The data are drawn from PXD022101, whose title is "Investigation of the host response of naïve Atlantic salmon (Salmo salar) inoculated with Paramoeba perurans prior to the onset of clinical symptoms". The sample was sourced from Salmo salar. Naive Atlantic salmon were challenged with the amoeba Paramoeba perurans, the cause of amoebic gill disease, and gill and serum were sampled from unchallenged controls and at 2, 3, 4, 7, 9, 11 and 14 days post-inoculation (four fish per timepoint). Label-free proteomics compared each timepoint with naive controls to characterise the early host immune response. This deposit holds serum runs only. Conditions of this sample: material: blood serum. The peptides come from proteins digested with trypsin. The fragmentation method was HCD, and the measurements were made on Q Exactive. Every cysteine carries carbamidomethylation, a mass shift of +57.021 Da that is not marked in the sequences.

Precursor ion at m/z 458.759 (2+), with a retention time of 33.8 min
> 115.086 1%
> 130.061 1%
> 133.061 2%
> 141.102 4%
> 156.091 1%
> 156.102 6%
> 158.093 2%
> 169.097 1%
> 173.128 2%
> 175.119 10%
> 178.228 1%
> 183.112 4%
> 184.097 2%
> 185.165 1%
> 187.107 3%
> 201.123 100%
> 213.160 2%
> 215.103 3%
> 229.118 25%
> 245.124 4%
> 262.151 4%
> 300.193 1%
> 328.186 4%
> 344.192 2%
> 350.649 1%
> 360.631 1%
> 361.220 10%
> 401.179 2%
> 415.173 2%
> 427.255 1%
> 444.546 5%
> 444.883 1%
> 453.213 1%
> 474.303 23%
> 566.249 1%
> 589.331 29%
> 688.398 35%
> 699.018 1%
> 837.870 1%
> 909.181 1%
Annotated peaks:
175.119,y(1)
262.151,y(2)
361.220,y(3)
474.303,y(4)
589.331,y(5)
688.398,y(6)
229.118,b(2)
328.186,b(3)
158.093,y(1)-NH3
245.124,y(2)-NH3
344.192,y(3)-NH3
201.123,a(2)
300.193,a(3)
169.097,VS-H2O internal
185.165,IV-CO internal
187.107,VS internal
213.160,IV internal
215.103,VD internal
427.255,VDIV internal
Ranking:
1. DIVDIVSR [firm, 99%]
Theoretical neutral mass: 915.5025 Da
Explained intensity: 86%
From protein: C3/C5 convertase (si:ch1073-280e3.1, A0A1S3NRD5)
Residues: 344-351
Taxon: Salmo salar
Measured neutral mass: 915.503 Da
Stretches of unproven order: D1-I2